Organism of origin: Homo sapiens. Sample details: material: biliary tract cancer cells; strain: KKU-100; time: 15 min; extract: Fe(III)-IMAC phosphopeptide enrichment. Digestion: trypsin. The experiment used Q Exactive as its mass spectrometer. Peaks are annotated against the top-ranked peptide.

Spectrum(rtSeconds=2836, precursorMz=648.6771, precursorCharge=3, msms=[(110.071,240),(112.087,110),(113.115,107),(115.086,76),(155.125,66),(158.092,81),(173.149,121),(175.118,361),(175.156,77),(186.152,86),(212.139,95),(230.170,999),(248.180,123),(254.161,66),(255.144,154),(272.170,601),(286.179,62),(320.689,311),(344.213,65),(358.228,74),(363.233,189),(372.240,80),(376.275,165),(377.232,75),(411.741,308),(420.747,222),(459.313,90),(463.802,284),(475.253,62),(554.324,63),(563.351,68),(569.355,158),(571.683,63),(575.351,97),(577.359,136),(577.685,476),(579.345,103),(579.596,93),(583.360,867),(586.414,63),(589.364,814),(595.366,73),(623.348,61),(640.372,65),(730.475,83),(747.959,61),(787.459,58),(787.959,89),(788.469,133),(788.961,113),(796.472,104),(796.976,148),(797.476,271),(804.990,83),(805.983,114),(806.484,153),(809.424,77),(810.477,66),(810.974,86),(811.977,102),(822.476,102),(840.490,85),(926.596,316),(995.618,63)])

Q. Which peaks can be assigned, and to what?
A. 175.118 y1, 272.170 y2, 730.475 y4, 926.596 y6, 463.802 y6++, 358.228 b1, 286.179 b3++, 158.092 y1-NH3, 254.161 y2-H2O, 255.144 y2-NH3, 995.618 y7-H3PO4, 554.324 b3-NH3, 640.372 b4-H3PO4, 320.689 b4-H3PO4++, 377.232 b5-H3PO4++, 112.087 imm. R-NH3, 230.170 whole tag

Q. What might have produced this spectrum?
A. [TMT6plex]-QRGS[Phospho]LS[Phospho]PVTK[TMT6plex]PR
Estimated confidence: 99%

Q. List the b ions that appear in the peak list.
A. b1 and b3.

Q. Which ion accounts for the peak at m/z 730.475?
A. The annotation at m/z 730.475 is y4, which stands for the last 4 residues (TKPR), charge 1+.